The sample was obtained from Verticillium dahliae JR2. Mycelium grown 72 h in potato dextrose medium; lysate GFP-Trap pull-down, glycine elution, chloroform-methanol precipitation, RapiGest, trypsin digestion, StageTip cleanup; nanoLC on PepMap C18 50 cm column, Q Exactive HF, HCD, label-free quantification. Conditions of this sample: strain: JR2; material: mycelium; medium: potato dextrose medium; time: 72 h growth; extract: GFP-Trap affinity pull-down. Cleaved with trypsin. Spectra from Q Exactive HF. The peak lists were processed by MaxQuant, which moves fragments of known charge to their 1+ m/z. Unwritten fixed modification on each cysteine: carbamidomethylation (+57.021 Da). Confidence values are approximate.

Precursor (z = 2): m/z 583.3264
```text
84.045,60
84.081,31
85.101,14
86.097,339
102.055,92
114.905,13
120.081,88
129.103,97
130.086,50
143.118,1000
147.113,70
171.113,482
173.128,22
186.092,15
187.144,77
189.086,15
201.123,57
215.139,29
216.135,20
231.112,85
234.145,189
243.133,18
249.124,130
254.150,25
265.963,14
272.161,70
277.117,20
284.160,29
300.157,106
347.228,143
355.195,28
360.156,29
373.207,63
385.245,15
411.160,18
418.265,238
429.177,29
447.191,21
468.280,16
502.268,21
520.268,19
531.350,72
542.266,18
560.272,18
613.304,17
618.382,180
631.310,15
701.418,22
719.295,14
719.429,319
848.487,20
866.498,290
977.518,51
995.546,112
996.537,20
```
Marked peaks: y1 147.11; y2 234.15; y3 347.23; y4 418.27; y5 531.35; y6 618.38; y7 719.43; y8 866.50; y9 995.55; b2 171.11; b3 300.16; y1-H2O 129.10; y1-NH3 130.09; y2-H2O 216.14; y7-H2O 701.42; y8-H2O 848.49; a2 143.12; a3 272.16; int(SI-CO) 173.13; int(TS) 189.09; int(SI) 201.12; int(LE-CO) 215.14; int(FT-H2O) 231.11; int(LE) 243.13; int(FT) 249.12; int(EF) 277.12; int(TSIA) 373.21; int(SIAL) 385.25; imm E-H2O 84.05; imm K-NH3 84.08; imm L/I 86.10; imm E 102.06; imm F 120.08
Best match: GLEFTSIALSK (prob. 99%)
Modifications: none
Formula: C53H88N12O17
Calculated monoisotopic mass: 1164.6390 Da
Precursor error: -0.7 ppm
Explained intensity: 90%
Bond coverage: 9 of 10
From protein: Glycolipid transfer protein domain-containing protein (BJF96_g5404, A0A2J8CS32)
Protein's organism: Verticillium dahliae
Observed mass: 1164.638 Da
Residues whose order the peaks leave open: G1-L2